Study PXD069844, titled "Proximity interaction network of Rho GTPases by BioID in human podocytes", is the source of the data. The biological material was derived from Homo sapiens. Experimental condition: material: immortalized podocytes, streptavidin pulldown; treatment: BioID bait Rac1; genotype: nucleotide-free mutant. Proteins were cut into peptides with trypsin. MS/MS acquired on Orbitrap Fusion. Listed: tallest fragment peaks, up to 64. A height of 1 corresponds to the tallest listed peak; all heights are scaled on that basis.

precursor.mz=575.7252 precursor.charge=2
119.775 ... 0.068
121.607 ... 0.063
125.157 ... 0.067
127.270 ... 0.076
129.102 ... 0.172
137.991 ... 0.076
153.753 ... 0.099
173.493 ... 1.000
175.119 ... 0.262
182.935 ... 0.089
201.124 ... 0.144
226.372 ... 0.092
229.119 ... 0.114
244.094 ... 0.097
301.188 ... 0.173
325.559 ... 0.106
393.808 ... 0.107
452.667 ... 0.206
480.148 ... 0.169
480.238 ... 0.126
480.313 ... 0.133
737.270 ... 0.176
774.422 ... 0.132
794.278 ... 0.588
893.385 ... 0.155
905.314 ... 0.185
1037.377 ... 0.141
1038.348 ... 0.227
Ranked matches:
1. LDQGGC(cm)DNDR, probability 0.90
Monoisotopic mass: 1149.4357 Da
Bond coverage: 4 of 9
Organism: Homo sapiens
Observed mass: 1149.436 Da
Stretches of unproven order: G4-D9
Annotated peaks: 175.119 y1 | 201.124 a2 | 229.119 b2 | 452.667 y8-18^2+ | 794.278 y7 | 905.314 y8-17 | 1037.377 y9